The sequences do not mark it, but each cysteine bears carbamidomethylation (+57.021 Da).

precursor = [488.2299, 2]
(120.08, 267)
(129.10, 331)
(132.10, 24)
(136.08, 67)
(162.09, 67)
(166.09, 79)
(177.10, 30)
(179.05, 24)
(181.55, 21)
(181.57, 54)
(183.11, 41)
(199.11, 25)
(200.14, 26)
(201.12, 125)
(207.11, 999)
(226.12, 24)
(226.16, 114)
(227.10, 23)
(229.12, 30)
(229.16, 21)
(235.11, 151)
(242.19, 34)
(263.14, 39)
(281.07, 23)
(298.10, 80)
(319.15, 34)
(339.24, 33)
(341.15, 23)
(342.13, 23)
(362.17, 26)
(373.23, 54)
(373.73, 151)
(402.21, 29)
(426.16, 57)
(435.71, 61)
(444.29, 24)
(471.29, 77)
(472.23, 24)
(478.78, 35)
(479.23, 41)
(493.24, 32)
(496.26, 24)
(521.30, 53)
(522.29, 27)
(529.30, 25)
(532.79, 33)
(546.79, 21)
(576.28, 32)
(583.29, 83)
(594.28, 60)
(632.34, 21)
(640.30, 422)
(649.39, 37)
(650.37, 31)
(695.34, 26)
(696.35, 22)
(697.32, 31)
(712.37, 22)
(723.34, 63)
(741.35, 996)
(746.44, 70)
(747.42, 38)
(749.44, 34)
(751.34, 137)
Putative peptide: SFTGSRSSF - 0.99
Mods: none | Elemental formula: C42H62N12O15 | Theoretical neutral mass: 974.4458 Da | Bond coverage: 5 of 8 | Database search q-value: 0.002 | From protein: Methylmalonate-semialdehyde/malonate-semialdehyde dehydrogenase [acylating], mitochondrial (ALDH6A1, Q02252) | Protein positions: 483-491 | Organism: Homo sapiens | Neutral mass: 974.445 Da
Interpreted peaks: immonium F (120.08), y1 (166.09), a2 (207.11), b2 (235.11), b7++ (362.17), int(TGSR) (402.21), y8-H2O++ (435.71), parent-H2O++ (479.23), y5 (583.29), y6 (640.30), b7 (723.34), y7 (741.35)

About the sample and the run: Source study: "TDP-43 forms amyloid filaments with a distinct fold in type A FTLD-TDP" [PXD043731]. Derived from Homo sapiens. Proteins were proteolysed with chymotrypsin. Instrument = Orbitrap Eclipse; fragmentation = HCD.